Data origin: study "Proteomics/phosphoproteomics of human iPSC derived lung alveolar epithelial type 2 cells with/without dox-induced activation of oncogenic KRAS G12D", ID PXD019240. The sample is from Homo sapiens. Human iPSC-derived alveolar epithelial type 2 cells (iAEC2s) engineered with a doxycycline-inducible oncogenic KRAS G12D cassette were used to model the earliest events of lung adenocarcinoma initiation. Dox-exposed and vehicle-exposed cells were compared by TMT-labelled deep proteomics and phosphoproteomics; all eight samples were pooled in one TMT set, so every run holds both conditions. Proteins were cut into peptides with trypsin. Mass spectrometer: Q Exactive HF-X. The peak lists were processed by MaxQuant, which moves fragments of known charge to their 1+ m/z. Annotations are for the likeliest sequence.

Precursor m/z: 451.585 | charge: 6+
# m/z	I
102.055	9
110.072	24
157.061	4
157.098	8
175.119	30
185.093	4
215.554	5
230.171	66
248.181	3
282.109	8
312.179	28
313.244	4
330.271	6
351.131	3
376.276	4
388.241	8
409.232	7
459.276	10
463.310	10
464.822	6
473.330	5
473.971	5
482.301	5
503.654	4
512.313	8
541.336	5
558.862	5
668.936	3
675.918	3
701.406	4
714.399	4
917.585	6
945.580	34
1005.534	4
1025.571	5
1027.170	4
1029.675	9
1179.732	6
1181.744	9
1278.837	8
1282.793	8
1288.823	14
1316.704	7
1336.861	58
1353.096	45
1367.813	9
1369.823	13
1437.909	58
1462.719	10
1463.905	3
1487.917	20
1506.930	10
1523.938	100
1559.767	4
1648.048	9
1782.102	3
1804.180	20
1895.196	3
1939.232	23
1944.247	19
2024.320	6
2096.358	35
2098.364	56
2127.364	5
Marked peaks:
m/z 175.12: y1
m/z 312.18: y2
m/z 1025.57: y7
m/z 1316.70: y10
m/z 388.24: b2
m/z 459.28: b3
m/z 945.58: b5
m/z 917.59: a5
m/z 102.06: immonium E
m/z 110.07: immonium H
m/z 230.17: whole tag
Proposed peptide: [TMT6plex]-GTAEK[TMT6plex]LENSPGHGK[TMT6plex]SPDHR
Confidence: strong
Next best: none
Matched intensity: 25%; Backbone bonds with an ion: 7 of 18; Source protein: Angiomotin-like protein 1 (AMOTL1, Q8IY63); Location: 916-934; Precursor neutral mass: 2703.466 Da; Stretches of unproven order: G1-T2, E4-K5, L6-S9, P10-H12, G13-D17